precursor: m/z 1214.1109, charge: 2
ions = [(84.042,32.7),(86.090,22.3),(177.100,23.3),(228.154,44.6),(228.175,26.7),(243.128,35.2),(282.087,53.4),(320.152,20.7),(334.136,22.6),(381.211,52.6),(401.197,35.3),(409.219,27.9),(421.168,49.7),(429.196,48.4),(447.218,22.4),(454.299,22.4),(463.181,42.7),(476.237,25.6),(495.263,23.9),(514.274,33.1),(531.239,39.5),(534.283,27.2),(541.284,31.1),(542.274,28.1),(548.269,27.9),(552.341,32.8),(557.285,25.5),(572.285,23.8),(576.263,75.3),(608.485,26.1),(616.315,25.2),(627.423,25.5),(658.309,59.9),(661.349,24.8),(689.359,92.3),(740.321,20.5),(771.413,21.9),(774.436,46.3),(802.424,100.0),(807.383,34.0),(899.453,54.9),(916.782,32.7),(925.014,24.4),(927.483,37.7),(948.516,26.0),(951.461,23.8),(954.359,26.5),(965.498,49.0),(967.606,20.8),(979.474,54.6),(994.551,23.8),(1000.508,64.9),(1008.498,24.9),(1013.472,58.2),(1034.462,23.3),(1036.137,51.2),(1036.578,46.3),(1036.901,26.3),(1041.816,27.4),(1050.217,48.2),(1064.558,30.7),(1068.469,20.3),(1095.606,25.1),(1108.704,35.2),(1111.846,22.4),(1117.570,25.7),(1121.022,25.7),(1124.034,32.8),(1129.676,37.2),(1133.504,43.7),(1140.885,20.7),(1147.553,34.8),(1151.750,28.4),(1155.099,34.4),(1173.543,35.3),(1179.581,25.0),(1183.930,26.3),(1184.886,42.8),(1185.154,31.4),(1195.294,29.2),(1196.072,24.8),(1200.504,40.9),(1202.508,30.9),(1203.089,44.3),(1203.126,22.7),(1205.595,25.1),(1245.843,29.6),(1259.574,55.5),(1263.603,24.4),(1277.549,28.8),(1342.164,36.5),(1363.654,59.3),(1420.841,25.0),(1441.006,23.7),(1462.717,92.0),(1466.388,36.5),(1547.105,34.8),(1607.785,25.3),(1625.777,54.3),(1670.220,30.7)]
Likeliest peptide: FGEELLLYVDTFTGAIYNSFK
Estimated confidence: 99%
Modified residues: none; Formula: C116H167N23O34; Matched intensity: 33%; Bonds covered: 14 of 20; Protein: glutathione transferase (L484_005714, W9QWL1); Position in protein: 119-139; Residues the ladder does not order: F1-E3, T11-F12, G14-A15, S19-K21
Fragment matches:
y3: 381.211
y4: 495.263
y5: 658.309
y6: 771.413
y8: 899.453
y9: 1000.508
y12: 1363.654
y13: 1462.717
y14: 1625.777
b3: 334.136
b4: 463.181
b5: 576.263
b6: 689.359
b7: 802.424
b8: 965.498
b9: 1064.558
b10: 1179.581
y11-NH3++: 616.315
y14-H2O: 1607.785
a2: 177.100
a5: 548.269
a6: 661.349
a7: 774.436
p-NH3++: 1205.595
internal-GEEL: 429.196

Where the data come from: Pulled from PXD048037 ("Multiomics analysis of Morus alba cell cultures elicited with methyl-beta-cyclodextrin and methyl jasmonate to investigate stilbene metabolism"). This sample is of Morus alba origin. Experimental condition: material: suspension culture cells; extract: total protein, phenol extraction, tryptic digest. The proteins underwent trypsin digestion. Peptides were fragmented with CID and the spectra were recorded on 6550 iFunnel Q-TOF LC/MS.